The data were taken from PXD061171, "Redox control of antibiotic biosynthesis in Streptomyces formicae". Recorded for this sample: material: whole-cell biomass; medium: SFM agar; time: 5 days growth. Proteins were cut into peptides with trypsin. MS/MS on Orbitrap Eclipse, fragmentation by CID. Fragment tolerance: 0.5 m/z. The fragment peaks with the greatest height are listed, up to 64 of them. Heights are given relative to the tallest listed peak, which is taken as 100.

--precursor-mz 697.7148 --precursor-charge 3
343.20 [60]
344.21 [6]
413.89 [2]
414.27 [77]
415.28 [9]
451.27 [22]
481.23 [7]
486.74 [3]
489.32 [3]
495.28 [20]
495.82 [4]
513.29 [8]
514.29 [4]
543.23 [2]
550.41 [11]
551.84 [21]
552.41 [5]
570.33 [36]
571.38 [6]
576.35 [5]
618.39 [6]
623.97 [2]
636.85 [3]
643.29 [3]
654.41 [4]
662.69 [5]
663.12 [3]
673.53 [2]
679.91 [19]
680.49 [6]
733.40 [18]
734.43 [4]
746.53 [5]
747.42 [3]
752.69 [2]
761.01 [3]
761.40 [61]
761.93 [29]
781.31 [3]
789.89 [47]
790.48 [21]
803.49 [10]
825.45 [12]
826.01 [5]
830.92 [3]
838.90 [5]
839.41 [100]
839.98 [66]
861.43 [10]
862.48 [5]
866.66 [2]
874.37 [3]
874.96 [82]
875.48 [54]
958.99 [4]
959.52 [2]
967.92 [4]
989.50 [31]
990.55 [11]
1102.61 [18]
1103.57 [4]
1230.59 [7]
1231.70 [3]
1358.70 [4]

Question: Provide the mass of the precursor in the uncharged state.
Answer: Applying (m/z − 1.00728) × 3 yields 2090.123 Da.

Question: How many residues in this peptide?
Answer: It has 16 residues.

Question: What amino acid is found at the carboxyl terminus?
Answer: Arginine, symbol R.

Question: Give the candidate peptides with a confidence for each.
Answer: [TMTpro]-ALEQGWLQQYGVAPAR
Confidence: high

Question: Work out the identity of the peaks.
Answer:
- 343.20: y3
- 414.27: y4
- 415.28: y4 13C
- 489.32: b2
- 495.28: y9²⁺ or y5-H2O
- 513.29: y5
- 551.84: y10²⁺
- 570.33: y6
- 571.38: y6 13C
- 618.39: b3
- 673.53: y12²⁺
- 679.91: b9²⁺
- 733.40: y7
- 734.43: y7 13C
- 746.53: b4
- 747.42: b4 13C
- 761.40: b10²⁺
- 789.89: b11²⁺
- 803.49: b5
- 839.41: b12²⁺
- 861.43: y8
- 862.48: y8 13C
- 874.96: b13²⁺
- 958.99: b15²⁺
- 989.50: y9 or b6
- 1102.61: y10 or b7
- 1230.59: b8
- 1231.70: b8 13C
- 1358.70: b9

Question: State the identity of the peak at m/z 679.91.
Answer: The peak at m/z 679.91 is b9²⁺: the first 9 residues (ALEQGWLQQ), charge 2+.

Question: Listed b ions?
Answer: b2, b3, b4, b5, b8, b9, b10, b11, b12, b13 and b15.

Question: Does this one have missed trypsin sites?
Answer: None.